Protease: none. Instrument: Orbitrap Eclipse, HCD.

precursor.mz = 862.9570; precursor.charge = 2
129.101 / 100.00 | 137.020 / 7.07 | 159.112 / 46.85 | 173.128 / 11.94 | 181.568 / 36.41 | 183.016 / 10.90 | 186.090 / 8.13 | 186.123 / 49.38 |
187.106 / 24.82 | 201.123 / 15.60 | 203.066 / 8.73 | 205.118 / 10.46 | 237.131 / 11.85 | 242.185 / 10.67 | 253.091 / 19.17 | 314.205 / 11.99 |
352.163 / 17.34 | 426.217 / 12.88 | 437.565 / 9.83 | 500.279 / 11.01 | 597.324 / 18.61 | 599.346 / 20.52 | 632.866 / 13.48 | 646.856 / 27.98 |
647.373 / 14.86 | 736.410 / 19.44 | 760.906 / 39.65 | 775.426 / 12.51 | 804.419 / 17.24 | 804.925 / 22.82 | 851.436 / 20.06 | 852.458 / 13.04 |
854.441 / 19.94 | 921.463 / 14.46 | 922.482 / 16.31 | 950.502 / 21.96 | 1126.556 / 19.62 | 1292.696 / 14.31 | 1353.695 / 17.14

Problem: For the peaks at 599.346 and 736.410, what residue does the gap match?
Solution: The distance between the peaks is 137.064, which fits the residue mass of histidine (H), 137.059.

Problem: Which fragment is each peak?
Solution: internal-GK (186.123), a2 (159.112), b15(2+) (760.906), b13(2+) (646.856), b2 (187.106), b16(2+) iso1 (804.925), b10 (950.502), b7 (599.346), b9 (851.436), prec-NH3(2+) (854.441), y10 (1126.556), b8 (736.410), internal-HD (253.091), b12(2+) (597.324), internal-VHD (352.163), b16(2+) (804.419), y13 (1353.695), b13 (1292.696), b9(2+) (426.217), y7 (775.426), b6 (500.279), y2 (205.118), internal-DS (203.066)

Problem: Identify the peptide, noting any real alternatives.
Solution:
  SVGKGAVHDVKDVLDSV, near certain

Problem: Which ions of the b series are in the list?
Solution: b2, b6, b7, b8, b9, b10, b12, b13, b15 and b16.

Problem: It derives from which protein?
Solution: Dermcidin (DCD, P81605), residues 93 to 109.